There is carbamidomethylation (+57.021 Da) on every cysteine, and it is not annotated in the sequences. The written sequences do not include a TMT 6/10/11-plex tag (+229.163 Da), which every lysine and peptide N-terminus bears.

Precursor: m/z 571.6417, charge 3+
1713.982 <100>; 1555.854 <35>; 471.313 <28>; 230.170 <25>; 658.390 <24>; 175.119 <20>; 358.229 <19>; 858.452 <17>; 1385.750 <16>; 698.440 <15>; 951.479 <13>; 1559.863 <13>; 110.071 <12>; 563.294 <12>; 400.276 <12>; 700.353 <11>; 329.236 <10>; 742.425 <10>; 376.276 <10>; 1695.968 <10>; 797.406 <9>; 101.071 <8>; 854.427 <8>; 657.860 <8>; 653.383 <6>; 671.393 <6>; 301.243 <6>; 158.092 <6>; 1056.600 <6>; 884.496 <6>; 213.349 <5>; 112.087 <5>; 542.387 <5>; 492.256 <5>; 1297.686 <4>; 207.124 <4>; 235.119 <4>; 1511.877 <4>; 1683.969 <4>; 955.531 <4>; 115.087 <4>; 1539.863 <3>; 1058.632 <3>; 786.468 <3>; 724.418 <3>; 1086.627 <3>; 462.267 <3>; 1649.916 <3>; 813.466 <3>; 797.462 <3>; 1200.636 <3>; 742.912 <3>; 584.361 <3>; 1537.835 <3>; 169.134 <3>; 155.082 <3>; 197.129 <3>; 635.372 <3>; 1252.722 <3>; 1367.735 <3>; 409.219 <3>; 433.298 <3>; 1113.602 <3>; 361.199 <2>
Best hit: QLVQPGPHAM[+15.9949]YAR (prob. 99%)
Modifications: oxidation on M10; Calculated monoisotopic mass: 1711.9031 Da; Error: +0.1 ppm; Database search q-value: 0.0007; Source protein: Serine protease 27 (PRSS27, Q9BQR3); Residues: 94-106; Protein's organism: Homo sapiens; Observed mass: 1711.903 Da; Order not fixed by the main ion series: V3-Q4, P5-H8, A9-M10, Y11-A12
What each peak is:
- 101.07: imm(Q)
- 110.07: imm(H)
- 112.09: imm(R-NH3)
- 158.09: y1-NH3
- 175.12: y1
- 230.17: intact tag
- 358.23: b1
- 409.22: y3
- 471.31: b2
- 492.26: y4-CH4SO
- 542.39: a3
- 563.29: y5-CH4SO
- 698.44: b4
- 700.35: y6-CH4SO
- 797.41: y7-CH4SO
- 854.43: y8-CH4SO
- 951.48: y9-CH4SO
- 1058.63: a8
- 1086.63: b8

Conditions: This sample is of Homo sapiens origin. Enzymatic digestion was performed using trypsin. MS/MS acquired on Q Exactive HF-X. Charge deconvolution was applied to those fragments whose charge was readable.